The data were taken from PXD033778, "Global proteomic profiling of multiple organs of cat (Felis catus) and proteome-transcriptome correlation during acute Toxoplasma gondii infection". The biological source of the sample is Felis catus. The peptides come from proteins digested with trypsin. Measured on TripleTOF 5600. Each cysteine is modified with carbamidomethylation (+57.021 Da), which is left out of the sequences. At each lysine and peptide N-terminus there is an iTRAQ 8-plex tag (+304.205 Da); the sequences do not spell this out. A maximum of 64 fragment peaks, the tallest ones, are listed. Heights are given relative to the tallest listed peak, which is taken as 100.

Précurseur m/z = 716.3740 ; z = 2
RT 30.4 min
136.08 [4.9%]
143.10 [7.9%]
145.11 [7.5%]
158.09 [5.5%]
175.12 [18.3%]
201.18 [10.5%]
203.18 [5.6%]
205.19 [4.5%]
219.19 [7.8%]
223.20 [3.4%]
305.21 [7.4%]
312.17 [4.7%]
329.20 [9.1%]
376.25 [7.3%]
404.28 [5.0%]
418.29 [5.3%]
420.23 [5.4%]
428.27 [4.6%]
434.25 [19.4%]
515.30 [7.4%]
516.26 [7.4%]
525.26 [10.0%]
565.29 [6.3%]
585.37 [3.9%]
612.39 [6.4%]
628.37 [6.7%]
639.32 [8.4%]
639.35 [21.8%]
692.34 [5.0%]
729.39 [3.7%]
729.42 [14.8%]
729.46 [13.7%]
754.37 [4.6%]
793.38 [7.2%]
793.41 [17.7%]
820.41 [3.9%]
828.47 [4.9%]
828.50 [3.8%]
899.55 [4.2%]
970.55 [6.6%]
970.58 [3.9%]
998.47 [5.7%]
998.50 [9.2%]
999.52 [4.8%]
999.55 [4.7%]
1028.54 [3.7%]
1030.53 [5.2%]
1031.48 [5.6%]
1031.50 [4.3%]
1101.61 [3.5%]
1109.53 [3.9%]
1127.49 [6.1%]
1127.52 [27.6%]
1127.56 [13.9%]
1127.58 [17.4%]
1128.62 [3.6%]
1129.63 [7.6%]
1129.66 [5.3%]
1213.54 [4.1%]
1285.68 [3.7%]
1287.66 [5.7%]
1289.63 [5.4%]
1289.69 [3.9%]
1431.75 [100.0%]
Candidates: {"EMIDIYSTR": 0.99}
Mods: only the fixed ones | Mass error: -3.3 ppm | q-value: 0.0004 | Source protein: PCI domain-containing protein (PSMD3, A0ABI7ZCA6) | Location: 414-422 | Taxon: Felis catus | Residues the ladder does not order: I5-T8
Assigned peaks: 136.08: imm(Y); 158.09: y1-NH3; 175.12: y1; 305.21: intact tag; 434.25: b1; 565.29: b2; 639.35: y5; 754.37: y6; 793.41: b4; 998.50: y8; 1431.75: precursor